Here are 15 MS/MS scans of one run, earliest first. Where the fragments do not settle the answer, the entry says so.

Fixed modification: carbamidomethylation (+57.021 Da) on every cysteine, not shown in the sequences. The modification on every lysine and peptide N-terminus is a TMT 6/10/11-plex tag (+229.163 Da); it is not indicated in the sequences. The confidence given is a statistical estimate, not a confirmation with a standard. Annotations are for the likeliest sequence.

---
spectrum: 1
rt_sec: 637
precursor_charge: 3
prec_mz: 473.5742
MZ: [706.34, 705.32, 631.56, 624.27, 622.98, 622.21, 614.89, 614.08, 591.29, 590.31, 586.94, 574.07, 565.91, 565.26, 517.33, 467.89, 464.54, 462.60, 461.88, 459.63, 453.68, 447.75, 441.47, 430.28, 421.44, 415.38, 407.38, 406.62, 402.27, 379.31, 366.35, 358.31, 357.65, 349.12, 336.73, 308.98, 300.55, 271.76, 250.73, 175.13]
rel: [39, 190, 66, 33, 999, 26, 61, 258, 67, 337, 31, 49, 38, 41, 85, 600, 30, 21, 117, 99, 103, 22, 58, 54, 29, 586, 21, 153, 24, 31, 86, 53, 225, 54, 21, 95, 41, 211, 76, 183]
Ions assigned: 175.13: y1; 590.31: y4; 705.32: y5; 517.33: y8²⁺; 271.76: b2²⁺; 357.65: b4²⁺; 415.38: b5²⁺; 565.26: b7²⁺; 622.98: b8²⁺; 614.08: b8-H2O²⁺; 406.62: b5-H2O²⁺ or b5-NH3²⁺; 467.89: precursor-H2O³⁺; 591.29: y4 M+1; 706.34: y5 M+1
Candidate: RRGDDWNDR [99%]

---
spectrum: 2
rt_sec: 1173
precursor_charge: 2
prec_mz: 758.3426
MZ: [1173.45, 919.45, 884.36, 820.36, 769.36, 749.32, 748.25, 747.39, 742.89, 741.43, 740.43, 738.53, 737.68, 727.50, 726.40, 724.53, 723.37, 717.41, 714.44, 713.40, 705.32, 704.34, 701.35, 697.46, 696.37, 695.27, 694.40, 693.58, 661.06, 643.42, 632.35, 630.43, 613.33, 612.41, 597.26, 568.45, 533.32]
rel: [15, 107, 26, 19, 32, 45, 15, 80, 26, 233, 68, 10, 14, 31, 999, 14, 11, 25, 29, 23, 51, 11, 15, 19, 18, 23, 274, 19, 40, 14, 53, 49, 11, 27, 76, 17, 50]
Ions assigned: 597.26: y5; 769.36: y7; 884.36: y8; 632.35: b4; 747.39: b5; 919.45: b7; 694.40: y6-H2O; 749.32: precursor-H2O²⁺; 748.25: b5 M+1
Candidate: LSSDDGDSSTM(+15.99)R [90%]

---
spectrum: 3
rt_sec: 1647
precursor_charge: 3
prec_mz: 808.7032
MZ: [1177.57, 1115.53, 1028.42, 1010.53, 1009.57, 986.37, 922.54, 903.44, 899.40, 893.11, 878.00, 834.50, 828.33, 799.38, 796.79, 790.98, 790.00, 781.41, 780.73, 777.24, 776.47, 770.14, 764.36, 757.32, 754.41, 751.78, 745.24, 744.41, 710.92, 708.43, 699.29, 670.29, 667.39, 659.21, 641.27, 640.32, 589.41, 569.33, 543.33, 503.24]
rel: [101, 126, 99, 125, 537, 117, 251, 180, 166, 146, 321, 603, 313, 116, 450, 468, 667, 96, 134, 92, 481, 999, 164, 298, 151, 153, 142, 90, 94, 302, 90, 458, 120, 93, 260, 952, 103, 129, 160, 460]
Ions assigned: 503.24: y5; 670.29: y6; 757.32: y7; 828.33: y8; 899.40: y9; 986.37: y10; 708.43: y15²⁺; 751.78: y16²⁺; 893.11: y20²⁺; 569.33: b5; 640.32: b6; 922.54: b10; 1009.57: b11; 1177.57: b13; 589.41: b13²⁺; 799.38: b18²⁺; 834.50: b19²⁺; 878.00: b20²⁺; 667.39: b15-H2O²⁺; 710.92: b16-H2O²⁺; 754.41: b17-H2O²⁺; 790.00: b18-H2O²⁺; 776.47: precursor-H3PO4³⁺; 641.27: b6 M+1; 1010.53: b11 M+1
Candidate: GGPGAAPGGASPASSSSAASS(+79.97)PSSGR [80%]

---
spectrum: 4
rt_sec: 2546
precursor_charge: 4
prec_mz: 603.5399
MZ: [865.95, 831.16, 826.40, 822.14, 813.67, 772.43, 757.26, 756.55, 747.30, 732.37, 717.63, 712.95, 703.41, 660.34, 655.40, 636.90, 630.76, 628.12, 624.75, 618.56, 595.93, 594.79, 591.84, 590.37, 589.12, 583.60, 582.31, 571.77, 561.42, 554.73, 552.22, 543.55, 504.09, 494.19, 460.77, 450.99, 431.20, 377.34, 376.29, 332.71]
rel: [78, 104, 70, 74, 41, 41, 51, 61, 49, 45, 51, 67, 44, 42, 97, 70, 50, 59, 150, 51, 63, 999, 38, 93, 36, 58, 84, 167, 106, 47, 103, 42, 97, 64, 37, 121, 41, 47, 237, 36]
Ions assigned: 504.09: y2; 561.42: y8²⁺; 655.40: y10²⁺; 594.79: b11²⁺; 831.16: b16²⁺; 376.29: y1 or y4²⁺; 552.22: b10²⁺ or y8-H2O²⁺
Candidate: ELGGADGASDSTDSPASCQK [90%]

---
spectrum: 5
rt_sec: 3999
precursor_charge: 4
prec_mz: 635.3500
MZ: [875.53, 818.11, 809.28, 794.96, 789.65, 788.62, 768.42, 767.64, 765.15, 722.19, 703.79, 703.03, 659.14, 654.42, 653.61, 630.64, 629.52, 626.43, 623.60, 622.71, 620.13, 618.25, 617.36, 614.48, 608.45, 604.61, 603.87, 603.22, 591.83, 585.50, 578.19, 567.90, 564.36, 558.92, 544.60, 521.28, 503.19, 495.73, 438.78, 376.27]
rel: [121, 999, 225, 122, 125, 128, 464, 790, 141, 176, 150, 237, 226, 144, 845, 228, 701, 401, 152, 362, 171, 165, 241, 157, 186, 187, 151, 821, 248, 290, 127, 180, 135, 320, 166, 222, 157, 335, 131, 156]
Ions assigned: 376.27: y1; 495.73: y4²⁺; 603.22: y6²⁺; 653.61: y7²⁺; 703.03: y8²⁺; 767.64: y9²⁺; 818.11: y10²⁺; 521.28: b2; 567.90: b7²⁺; 617.36: b8²⁺; 558.92: b7-H2O²⁺; 503.19: b6²⁺ or b2-H2O; 608.45: b8-H2O²⁺ or a3
Candidate: QYDMHTEVTTLKQEK [99%]

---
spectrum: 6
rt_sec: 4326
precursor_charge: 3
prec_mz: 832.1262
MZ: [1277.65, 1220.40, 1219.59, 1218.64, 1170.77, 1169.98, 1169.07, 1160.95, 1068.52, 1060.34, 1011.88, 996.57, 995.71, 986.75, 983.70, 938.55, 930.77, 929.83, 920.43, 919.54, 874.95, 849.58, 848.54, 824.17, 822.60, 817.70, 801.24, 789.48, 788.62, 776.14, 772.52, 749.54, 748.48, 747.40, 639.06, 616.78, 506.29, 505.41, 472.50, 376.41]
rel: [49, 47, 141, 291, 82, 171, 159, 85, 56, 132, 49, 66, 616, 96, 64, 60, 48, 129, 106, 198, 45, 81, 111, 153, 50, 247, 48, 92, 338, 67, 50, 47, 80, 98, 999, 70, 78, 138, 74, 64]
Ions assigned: 376.41: y1; 505.41: y2; 822.60: y5; 919.54: y6; 639.06: y7²⁺; 824.17: y11²⁺; 1068.52: y15²⁺; 472.50: b2; 747.40: b4; 848.54: b5; 1218.64: b9; 788.62: b10²⁺; 995.71: b14²⁺; 1060.34: b15²⁺; 986.75: b14-H2O²⁺; 920.43: y6 M+1; 1219.59: b9 M+1
Candidate: ELFQTPGTDKPTTDEK [99%]

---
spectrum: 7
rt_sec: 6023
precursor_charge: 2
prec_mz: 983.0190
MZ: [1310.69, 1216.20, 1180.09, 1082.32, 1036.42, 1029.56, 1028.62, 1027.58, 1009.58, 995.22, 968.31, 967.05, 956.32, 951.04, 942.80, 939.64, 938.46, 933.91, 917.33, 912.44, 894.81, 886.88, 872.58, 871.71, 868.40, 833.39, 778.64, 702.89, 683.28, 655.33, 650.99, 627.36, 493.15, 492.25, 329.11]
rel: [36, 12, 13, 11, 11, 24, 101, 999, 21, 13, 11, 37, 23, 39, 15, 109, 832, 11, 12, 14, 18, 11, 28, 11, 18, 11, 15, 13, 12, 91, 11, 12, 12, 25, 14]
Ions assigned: 1027.58: y9; 1310.69: y12; 492.25: b2; 655.33: b3; 938.46: b6; 1009.58: y9-H2O; 939.64: b6 M+1; 1028.62: y9 M+1
Candidate: VYYPADPPPYIDGIR [90%]

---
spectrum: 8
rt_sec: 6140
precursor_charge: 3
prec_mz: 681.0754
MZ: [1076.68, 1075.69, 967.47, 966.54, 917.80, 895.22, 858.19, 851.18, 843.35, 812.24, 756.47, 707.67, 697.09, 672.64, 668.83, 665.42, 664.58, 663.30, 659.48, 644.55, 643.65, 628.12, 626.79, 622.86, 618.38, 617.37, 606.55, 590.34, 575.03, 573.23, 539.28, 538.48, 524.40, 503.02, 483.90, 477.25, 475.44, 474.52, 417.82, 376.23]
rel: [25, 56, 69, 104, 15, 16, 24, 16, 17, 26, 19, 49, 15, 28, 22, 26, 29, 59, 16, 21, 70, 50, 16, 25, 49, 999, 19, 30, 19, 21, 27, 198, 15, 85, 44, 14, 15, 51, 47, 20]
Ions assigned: 966.54: y10; 483.90: y10²⁺; 417.82: b6²⁺; 503.02: b8²⁺; 1075.69: b9; 538.48: b9²⁺; 643.65: b11²⁺; 707.67: b13²⁺; 590.34: b4-H2O; 967.47: y10 M+1; 1076.68: b9 M+1
Candidate: LAHGLLLGAPLAGPGVEAR [90%]

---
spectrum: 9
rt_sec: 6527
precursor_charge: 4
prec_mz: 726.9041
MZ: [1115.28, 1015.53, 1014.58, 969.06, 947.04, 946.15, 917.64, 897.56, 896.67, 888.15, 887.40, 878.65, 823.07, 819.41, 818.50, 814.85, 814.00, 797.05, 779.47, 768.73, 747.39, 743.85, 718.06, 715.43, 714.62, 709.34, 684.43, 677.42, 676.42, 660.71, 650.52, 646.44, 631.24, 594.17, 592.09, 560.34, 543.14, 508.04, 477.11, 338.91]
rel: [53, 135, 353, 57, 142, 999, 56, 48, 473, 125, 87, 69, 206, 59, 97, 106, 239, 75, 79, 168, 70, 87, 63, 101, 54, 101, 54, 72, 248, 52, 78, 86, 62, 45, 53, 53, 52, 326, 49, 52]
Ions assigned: 676.42: y6; 338.91: y6²⁺; 747.39: y7; 818.50: y8; 1014.58: y10; 508.04: y10²⁺; 650.52: b7²⁺; 779.47: b9²⁺; 823.07: b10²⁺; 896.67: b11²⁺; 946.15: b12²⁺; 1115.28: b16²⁺; 684.43: b2-NH3; 887.40: b11-H2O²⁺; 677.42: y6 M+1; 819.41: y8 M+1; 1015.53: y10 M+1
Candidate: NKEIQDLEESFVPVAAPLGHPR [99%]

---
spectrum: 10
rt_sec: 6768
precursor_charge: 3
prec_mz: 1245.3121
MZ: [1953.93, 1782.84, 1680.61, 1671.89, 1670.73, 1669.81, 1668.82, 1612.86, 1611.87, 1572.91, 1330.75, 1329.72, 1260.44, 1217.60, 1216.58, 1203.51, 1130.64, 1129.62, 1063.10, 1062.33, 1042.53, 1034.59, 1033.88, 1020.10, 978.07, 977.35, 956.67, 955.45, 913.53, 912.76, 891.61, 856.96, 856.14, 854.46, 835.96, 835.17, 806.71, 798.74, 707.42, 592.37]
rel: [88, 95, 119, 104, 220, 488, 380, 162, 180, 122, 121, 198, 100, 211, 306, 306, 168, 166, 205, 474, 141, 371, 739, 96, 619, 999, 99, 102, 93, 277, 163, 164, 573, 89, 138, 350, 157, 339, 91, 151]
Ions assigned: 592.37: y3; 707.42: y4; 854.46: y5; 955.45: y6; 1042.53: y7; 1129.62: y8; 1216.58: y9; 1329.72: y10; 1611.87: y13; 806.71: y13²⁺; 1668.82: y14; 835.17: y14²⁺; 891.61: y15²⁺; 798.74: b10²⁺; 856.14: b11²⁺; 912.76: b12²⁺; 977.35: b13²⁺; 1033.88: b14²⁺; 1062.33: b15²⁺; 1203.51: b18²⁺; 1217.60: y9 M+1; 1330.75: y10 M+1; 1612.86: y13 M+1; 1669.81: y14 M+1
Candidate: KISENSYSLDDLEIGPGQLSSSTFDSEK [99%]

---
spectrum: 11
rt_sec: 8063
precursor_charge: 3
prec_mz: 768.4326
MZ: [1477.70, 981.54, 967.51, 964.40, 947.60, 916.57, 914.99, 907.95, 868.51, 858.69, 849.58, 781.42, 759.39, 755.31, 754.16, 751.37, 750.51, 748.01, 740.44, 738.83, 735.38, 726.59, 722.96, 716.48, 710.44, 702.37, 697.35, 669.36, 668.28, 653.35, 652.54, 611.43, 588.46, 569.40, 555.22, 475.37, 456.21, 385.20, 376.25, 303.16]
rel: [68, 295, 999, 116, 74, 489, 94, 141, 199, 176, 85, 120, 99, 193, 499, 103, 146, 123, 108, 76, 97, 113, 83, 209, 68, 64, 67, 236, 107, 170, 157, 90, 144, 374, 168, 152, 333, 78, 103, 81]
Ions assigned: 376.25: y1; 456.21: y6²⁺; 669.36: y10²⁺; 967.51: b6; 697.35: b10²⁺; 754.16: b11²⁺; 907.95: b14²⁺; 702.37: b4-NH3; 569.40: y8²⁺ or y3-H2O; 964.40: y15²⁺ or b15²⁺
Candidate: FNVETM(+15.99)AQLLNIPPNK [40%]; alternatively LEEFEEKASELYK via the M+1 peak [10%]
More than one sequence is compatible with the scan.

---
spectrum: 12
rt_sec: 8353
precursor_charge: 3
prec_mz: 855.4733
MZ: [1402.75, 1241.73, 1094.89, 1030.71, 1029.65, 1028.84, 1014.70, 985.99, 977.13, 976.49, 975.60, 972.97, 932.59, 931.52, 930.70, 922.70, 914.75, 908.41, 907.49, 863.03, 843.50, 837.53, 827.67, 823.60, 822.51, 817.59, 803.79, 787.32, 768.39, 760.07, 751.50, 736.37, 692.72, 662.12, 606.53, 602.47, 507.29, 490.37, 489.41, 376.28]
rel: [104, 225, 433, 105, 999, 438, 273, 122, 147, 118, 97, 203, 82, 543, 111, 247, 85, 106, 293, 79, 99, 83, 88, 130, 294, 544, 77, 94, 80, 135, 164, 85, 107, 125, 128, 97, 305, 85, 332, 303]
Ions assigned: 376.28: y1; 507.29: y2; 751.50: y4; 822.51: y5; 817.59: y14²⁺; 931.52: b7; 1241.73: b11; 907.49: b17²⁺; 972.97: b18²⁺; 1029.65: b19²⁺; 1094.89: b20²⁺; 489.41: y2-H2O; 602.47: y3-H2O; 760.07: y13-H2O²⁺; 863.03: b16-H2O²⁺; 490.37: y2-H2O M+1; 823.60: y5 M+1; 932.59: b7 M+1
Candidate: AGYITPVPGGVGPM(+15.99)TVAMLMK [90%]

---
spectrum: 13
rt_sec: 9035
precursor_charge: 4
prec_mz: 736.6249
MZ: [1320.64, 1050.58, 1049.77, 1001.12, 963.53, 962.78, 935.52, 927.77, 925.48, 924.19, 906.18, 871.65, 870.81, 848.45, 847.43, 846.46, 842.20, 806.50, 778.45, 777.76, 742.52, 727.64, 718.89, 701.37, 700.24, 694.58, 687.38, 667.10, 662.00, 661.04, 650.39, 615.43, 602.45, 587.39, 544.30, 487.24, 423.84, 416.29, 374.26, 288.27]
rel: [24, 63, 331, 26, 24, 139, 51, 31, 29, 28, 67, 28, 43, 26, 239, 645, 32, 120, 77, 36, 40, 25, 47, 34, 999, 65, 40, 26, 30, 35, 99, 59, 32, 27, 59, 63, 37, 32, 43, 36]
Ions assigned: 288.27: y2; 416.29: y3; 544.30: y4; 615.43: y5; 778.45: y6; 925.48: y7; 806.50: y13²⁺; 927.77: y15²⁺; 1049.77: y17²⁺; 650.39: b4; 846.46: b6; 700.24: y11-H2O²⁺; 847.43: b6 M+1
Candidate: YAGEPVPFIEPPESFEFYAQQLR [99%]

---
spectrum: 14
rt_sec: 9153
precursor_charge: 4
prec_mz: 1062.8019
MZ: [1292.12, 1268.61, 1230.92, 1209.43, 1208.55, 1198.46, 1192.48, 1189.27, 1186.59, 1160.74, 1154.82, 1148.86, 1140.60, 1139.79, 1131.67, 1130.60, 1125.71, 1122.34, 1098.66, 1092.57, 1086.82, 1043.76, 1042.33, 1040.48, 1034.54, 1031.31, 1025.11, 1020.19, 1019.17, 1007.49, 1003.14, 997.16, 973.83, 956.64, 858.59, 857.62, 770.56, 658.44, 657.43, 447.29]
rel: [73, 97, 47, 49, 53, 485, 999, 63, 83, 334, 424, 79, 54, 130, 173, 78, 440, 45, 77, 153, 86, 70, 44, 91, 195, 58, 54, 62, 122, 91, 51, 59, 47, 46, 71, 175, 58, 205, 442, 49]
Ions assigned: 447.29: y2; 657.43: y4; 770.56: y5; 857.62: y6; 956.64: y7; 1043.76: y8; 1019.17: b15²⁺; 1139.79: b17²⁺; 1040.48: b25³⁺; 658.44: y4 M+1; 858.59: y6 M+1
Candidate: LLDNMAEFFRPTEQDLQHGNSMNSLSSVSLPLAK [90%]

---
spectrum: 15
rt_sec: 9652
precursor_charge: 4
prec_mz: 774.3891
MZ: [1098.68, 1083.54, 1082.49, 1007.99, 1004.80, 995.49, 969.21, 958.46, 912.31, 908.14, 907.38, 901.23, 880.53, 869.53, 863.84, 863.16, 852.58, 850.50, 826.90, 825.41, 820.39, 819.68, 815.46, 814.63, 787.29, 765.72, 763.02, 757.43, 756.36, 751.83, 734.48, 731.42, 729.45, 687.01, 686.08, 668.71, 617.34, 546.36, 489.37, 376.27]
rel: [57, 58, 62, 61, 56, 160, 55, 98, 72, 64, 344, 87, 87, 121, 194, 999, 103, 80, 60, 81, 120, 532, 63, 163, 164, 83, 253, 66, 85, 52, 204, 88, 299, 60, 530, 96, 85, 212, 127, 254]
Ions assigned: 376.27: y1; 489.37: y2; 546.36: y3; 617.34: y4; 686.08: y11²⁺; 814.63: y14²⁺; 734.48: b10²⁺; 763.02: b11²⁺; 819.68: b12²⁺; 863.16: b13²⁺; 969.21: b15²⁺; 1004.80: b16²⁺; 995.49: b16-H2O²⁺; 729.45: y12²⁺ or y5-NH3
Candidate: MVMPSWFDLMGLSPDAPEDEAGIK [90%]

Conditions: The origin of the sample is Homo sapiens. For digestion, trypsin was used. Instrument: Orbitrap Fusion Lumos (fragmentation by CID). Fragments were measured at unit resolution, so match them within 0.5 m/z.